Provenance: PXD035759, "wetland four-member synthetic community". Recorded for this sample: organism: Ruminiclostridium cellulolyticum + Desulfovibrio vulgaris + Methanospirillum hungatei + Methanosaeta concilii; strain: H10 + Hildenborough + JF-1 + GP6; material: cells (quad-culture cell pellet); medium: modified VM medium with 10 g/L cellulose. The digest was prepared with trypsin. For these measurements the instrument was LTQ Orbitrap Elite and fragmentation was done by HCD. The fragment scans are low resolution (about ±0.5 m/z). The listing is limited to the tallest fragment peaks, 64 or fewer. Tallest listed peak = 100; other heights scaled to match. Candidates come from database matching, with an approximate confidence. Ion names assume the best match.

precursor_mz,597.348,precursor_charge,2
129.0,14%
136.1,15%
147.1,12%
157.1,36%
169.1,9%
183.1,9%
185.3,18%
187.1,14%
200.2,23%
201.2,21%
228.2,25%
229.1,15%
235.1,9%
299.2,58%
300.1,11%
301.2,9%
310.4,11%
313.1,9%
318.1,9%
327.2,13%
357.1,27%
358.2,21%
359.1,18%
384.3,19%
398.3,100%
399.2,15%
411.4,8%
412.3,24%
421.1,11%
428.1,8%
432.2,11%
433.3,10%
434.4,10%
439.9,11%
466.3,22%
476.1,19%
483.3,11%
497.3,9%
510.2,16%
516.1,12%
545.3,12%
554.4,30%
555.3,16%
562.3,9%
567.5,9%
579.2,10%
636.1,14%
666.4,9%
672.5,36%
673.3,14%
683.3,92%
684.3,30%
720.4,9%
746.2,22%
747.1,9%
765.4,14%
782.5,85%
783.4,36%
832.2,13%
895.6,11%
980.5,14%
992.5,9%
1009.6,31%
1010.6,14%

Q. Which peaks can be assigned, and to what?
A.
147.1  y1
398.3  y4
497.3  y5
554.4  y6
683.3  y7
782.5  y8
895.6  y9
1009.6  y10
185.3  b2
299.2  b3
412.3  b4
666.4  y7-NH3
157.1  a2
384.3  a4
483.3  a5
399.2  y4 13C
684.3  y7 13C
783.4  y8 13C
1010.6  y10 13C

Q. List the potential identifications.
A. ALNLVEGVPGPK
Certainty: 99%